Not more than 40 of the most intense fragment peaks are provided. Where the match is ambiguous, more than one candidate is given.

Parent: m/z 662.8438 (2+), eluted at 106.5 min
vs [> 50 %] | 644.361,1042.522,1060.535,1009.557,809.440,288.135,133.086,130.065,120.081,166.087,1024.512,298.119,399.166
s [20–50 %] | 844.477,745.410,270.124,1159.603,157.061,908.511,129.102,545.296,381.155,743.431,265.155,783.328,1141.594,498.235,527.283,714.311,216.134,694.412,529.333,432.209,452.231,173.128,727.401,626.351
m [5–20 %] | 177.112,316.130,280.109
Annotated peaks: 166.087 is y1+ +F, 265.155 is y2+ +V, 694.412 is y6+, 809.440 is y7+ +D, 908.511 is y8+ +V, 1009.557 is y9+ +T, 316.130 is b2+ +EW, 1060.535 is b9+, 1159.603 is b10+ +V, 298.119 is b2-H2O+, 399.166 is b3-H2O+, 498.235 is b4-H2O+, 714.311 is b6-H2O+, 1042.522 is b9-H2O+, 1141.594 is b10-H2O+, 288.135 is a2+, 216.134 is internal SK, 432.209 is internal DTSK, 120.081 is Imm-F
Candidate sequences:
1. EWTVDTSKLVF [firm]
PTMs: none
Formula: C62H93N13O19
Calculated monoisotopic mass: 1323.6711 Da
Precursor mass error: +1.5 ppm
Backbone bonds with an ion: 6 of 10
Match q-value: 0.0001
Protein match: Desmoplakin (DSP, P15924)
Location: 1958-1968
Species: Homo sapiens
Measured neutral mass: 1323.673 Da
Residues whose order the peaks leave open: E1-W2, T6-L9

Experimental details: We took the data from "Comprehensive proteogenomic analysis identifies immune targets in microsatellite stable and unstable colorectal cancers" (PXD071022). Species sampled: Homo sapiens. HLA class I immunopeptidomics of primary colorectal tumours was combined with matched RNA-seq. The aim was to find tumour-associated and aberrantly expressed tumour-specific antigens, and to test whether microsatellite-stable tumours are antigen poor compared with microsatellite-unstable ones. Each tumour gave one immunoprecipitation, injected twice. The sample: material: primary tumor tissue (sigmoid colon); clinical group: colon adenocarcinoma; extract: HLA class I peptides (W6/32 immunoprecipitation). No protease step here; the peptides were measured undigested. These spectra were measured on Orbitrap Ascend.